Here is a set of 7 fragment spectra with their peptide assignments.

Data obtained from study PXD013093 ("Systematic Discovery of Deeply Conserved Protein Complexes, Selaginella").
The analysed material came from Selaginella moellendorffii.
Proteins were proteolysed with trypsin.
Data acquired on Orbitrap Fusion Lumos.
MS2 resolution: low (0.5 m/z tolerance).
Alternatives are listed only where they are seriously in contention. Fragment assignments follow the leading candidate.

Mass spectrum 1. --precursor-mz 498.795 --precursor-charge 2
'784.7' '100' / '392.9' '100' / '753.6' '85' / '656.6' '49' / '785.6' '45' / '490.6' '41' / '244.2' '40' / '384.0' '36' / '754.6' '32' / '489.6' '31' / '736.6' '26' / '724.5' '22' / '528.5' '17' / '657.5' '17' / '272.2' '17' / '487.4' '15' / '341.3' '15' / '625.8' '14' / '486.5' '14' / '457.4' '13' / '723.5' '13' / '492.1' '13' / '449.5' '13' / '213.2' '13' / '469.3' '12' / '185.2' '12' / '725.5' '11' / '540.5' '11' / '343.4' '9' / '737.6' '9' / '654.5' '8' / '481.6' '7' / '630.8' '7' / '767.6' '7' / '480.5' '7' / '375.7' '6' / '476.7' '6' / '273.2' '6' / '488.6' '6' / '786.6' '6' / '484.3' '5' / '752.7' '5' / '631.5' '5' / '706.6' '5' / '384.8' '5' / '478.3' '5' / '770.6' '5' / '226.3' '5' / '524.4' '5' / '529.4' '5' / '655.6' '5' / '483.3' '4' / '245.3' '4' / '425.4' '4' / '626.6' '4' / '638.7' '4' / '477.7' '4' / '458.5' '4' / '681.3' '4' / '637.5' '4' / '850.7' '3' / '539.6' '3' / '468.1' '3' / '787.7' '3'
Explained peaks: y2 +PK 244.2 | y3 +V 343.4 | y4 +N 457.4 | y5 +A 528.5 | y6 +Q 656.6 | y7 +Q 784.7 | y7²⁺ 392.9 | y8²⁺ +I 449.5 | b2 +VI 213.2 | b3 +Q 341.3 | b4 +Q 469.3 | b5 +A 540.5 | b6 +N 654.5 | b7 +V 753.6 | b8 +P 850.7 | y2-H2O 226.3 | b6-NH3 637.5 | b7-NH3 736.6 | a2 185.2 | prec-H2O²⁺ 489.6 | y4+i 458.5 | y5+i 529.4 | b6+i 655.6 | y6+i 657.5 | b7-NH3+i 737.6 | b7+i 754.6 | y7+i 785.6
Rank 1: VIQQANVPK
Confidence: 0.99
Calculated monoisotopic mass: 995.5764 Da
Cleavages seen: 8 of 8

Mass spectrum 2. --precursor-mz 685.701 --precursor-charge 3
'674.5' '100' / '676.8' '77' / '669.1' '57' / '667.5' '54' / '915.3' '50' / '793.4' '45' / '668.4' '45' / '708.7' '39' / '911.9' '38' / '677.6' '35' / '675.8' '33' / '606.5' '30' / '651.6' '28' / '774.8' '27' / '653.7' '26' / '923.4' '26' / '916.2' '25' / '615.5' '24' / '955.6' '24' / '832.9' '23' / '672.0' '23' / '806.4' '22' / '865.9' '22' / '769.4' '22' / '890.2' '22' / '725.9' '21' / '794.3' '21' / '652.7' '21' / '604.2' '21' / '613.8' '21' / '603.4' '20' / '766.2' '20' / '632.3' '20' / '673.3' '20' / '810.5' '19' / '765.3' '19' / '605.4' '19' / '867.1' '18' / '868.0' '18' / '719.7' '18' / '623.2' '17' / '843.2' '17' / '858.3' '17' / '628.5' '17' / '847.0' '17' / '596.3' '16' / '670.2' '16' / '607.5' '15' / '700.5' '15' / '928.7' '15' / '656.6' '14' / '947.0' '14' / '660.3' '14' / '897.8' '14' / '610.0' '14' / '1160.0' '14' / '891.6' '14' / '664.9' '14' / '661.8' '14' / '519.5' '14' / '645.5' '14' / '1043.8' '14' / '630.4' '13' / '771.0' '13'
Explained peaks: y5 519.5 | y6 +S 606.5 | b6 623.2 | b13²⁺ 669.1 | b18²⁺ 911.9 | y6+i 607.5
Rank 1: TDFASTEALSSLILSTIASK
Confidence: 0.90
Calculated monoisotopic mass: 2054.0783 Da
Cleavages seen: 5 of 19

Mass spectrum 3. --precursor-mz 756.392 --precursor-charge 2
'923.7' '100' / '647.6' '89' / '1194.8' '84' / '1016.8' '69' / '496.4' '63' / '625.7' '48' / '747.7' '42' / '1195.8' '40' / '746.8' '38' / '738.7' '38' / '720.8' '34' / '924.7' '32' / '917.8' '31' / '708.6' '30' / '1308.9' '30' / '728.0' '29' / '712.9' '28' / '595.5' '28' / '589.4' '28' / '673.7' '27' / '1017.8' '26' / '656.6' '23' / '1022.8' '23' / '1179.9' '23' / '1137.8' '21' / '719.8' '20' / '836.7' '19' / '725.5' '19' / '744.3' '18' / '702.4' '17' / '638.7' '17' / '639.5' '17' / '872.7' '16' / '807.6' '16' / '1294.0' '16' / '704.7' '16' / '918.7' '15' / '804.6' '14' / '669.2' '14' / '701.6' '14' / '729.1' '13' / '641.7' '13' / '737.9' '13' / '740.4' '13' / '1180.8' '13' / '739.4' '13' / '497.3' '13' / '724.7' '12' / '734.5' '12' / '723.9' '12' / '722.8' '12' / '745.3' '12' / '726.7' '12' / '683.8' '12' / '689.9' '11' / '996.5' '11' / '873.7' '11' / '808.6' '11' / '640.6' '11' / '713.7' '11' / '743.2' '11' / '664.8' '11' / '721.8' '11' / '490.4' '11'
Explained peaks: y4 496.4 | y5 +V 595.5 | y6 +I 708.6 | y7 +Q 836.7 | y8 +S 923.7 | y9 +V 1022.8 | y10 +D 1137.8 | y11 +G 1194.8 | y12 +V 1294.0 | y12²⁺ 647.6 | b5 490.4 | b6 +V 589.4 | b8 +SQ 804.6 | b9 +I 917.8 | b10 +V 1016.8 | b11 +Y 1179.9 | b12 +E 1308.9 | prec-H2O²⁺ 747.7 | y4+i 497.3 | b9+i 918.7 | y8+i 924.7 | b10+i 1017.8 | b11+i 1180.8 | y11+i 1195.8
Rank 1: AFVGDVSQIVYEGK
Confidence: 0.99
Calculated monoisotopic mass: 1510.7668 Da
Cleavages seen: 11 of 13

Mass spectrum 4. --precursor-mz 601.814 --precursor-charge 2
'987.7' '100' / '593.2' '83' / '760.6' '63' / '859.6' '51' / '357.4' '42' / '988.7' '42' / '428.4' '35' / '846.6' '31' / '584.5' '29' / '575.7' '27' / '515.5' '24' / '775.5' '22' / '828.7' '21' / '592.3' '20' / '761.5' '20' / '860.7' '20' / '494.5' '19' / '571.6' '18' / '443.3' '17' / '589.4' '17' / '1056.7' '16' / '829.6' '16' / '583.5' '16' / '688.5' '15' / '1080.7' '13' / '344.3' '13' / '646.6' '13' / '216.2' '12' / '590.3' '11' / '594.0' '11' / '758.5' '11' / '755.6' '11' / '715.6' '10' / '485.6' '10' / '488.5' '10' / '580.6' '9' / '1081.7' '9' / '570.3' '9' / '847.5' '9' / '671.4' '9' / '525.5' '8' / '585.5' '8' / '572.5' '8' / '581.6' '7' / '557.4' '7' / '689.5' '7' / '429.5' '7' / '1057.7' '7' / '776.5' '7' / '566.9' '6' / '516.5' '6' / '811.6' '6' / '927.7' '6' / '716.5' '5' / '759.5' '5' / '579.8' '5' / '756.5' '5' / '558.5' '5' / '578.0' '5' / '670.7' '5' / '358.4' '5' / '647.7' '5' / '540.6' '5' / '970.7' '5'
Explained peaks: y3 +PLK 357.4 | y4 +A 428.4 | y5 +S 515.5 | y6 +M 646.6 | y7 +N 760.6 | y8 +V 859.6 | y9 +Q 987.7 | y9²⁺ 494.5 | b2 +SQ 216.2 | b3 +Q 344.3 | b4 +V 443.3 | b5 +N 557.4 | b6 +M 688.5 | b7 +S 775.5 | b8 +A 846.6 | b10 +PL 1056.7 | y9-NH3 970.7 | b6-NH3 671.4 | b7-NH3 758.5 | prec-H2O²⁺ 593.2 | y3+i 358.4 | y4+i 429.5 | y5+i 516.5 | y6+i 647.7 | b6+i 689.5 | b7-NH3+i 759.5 | y7+i 761.5 | b7+i 776.5 | b8+i 847.5 | y8+i 860.7 | y9+i 988.7 | b10+i 1057.7
Rank 1: SQQVNMSAPLK
Confidence: 0.99
Calculated monoisotopic mass: 1201.6125 Da
Cleavages seen: 8 of 10

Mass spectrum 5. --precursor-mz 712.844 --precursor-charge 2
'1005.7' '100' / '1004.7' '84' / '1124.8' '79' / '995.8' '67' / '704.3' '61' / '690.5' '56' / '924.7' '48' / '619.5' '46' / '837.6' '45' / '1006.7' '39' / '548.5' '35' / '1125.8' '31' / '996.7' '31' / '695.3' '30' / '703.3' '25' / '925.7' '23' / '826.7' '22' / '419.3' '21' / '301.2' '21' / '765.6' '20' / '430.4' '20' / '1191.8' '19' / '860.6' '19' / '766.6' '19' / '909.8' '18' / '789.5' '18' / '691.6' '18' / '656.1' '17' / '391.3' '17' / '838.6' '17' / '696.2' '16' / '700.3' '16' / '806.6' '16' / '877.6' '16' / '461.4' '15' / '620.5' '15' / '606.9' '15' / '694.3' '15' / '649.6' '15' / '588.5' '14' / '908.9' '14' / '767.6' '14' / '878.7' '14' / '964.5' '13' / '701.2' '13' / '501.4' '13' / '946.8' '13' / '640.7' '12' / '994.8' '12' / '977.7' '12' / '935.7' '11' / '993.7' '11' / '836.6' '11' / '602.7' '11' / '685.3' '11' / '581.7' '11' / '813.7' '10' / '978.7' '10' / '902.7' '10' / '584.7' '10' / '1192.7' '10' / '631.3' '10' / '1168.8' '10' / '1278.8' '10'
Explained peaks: y4 461.4 | y5 +S 548.5 | y6 +A 619.5 | y7 +A 690.5 | y8 +F 837.6 | y9 +S 924.7 | y10 +A 995.8 | y11 +E 1124.8 | y12²⁺ +W 656.1 | b2 +NW 301.2 | b3 +E 430.4 | b4 +A 501.4 | b5 +S 588.5 | b7 +FA 806.6 | b8 +A 877.6 | b9 +S 964.5 | b11 +NI 1191.8 | b12 +S 1278.8 | y10-H2O 977.7 | b7-NH3 789.5 | b8-NH3 860.6 | prec-H2O²⁺ 704.3 | y6+i 620.5 | y7+i 691.6 | y8+i 838.6 | y9+i 925.7 | y10+i 996.7 | y11+i 1125.8 | b11+i 1192.7
Rank 1: NWEASFAASNISK
Confidence: 0.99
Calculated monoisotopic mass: 1423.6732 Da
Cleavages seen: 11 of 12

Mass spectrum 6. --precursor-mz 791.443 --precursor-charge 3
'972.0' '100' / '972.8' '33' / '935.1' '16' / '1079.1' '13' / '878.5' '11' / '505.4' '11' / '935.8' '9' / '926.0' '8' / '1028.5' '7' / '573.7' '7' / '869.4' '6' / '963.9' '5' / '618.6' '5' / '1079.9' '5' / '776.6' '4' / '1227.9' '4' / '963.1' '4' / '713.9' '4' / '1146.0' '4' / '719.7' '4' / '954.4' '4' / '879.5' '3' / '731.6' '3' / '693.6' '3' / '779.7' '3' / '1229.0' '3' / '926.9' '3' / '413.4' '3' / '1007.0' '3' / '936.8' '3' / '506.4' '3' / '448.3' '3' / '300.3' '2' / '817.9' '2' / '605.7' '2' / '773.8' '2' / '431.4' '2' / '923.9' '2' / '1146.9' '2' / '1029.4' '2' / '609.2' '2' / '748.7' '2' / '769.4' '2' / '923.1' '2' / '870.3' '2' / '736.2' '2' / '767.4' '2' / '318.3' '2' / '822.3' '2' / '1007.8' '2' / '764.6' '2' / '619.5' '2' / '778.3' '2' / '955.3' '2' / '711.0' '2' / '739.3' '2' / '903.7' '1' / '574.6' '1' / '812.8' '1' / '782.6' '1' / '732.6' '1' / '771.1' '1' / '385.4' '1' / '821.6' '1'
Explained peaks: y3 +SWR 448.3 | y4 +G 505.4 | y5 +L 618.6 | y6 +L 731.6 | y8 +GF 935.8 | y10 +PL 1146.0 | y10²⁺ 573.7 | y18²⁺ 972.0 | y19²⁺ +L 1028.5 | y20²⁺ +T 1079.1 | b12 1227.9 | b20²⁺ 1007.0 | b3-H2O 300.3 | b4-H2O 413.4 | b18-H2O²⁺ 926.0 | y4+i 506.4 | y5+i 619.5 | y6+i 732.6 | y8+i 936.8 | y10+i 1146.9 | b12+i 1229.0
Rank 1: TDTLPPIHPALAPLGFLLGSWR
Confidence: 0.98
Calculated monoisotopic mass: 2371.3052 Da
Cleavages seen: 10 of 21

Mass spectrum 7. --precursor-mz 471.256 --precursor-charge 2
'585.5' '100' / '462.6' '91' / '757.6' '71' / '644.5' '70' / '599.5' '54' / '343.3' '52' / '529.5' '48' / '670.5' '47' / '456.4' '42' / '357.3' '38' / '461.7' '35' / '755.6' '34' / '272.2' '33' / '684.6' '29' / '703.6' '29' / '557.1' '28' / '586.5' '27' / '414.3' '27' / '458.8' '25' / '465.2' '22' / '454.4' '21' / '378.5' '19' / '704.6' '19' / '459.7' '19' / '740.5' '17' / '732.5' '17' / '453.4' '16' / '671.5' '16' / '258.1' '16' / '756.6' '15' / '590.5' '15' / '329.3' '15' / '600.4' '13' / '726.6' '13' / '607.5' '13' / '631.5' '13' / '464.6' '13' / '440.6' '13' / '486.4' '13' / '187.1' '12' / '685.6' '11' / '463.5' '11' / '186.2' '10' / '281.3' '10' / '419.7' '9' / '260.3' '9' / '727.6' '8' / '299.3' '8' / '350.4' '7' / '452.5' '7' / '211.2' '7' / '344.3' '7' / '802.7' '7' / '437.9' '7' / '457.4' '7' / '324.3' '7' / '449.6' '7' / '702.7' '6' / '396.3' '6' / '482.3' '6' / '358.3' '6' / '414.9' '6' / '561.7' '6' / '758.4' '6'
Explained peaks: y2 +PR 272.2 | y3 +A 343.3 | y4 +L 456.4 | y5 +E 585.5 | y6 +V 684.6 | y7 +A 755.6 | y7²⁺ 378.5 | b2 +GE 187.1 | b3 +A 258.1 | b4 +V 357.3 | b5 +E 486.4 | b6 +L 599.5 | b7 +A 670.5 | a4 329.3 | prec-H2O²⁺ 462.6 | b4+i 358.3 | y4+i 457.4 | y5+i 586.5 | b6+i 600.4 | b7+i 671.5 | y6+i 685.6 | y7+i 756.6
Rank 1: GEAVELAPR
Confidence: 0.99
Calculated monoisotopic mass: 940.4978 Da
Cleavages seen: 6 of 8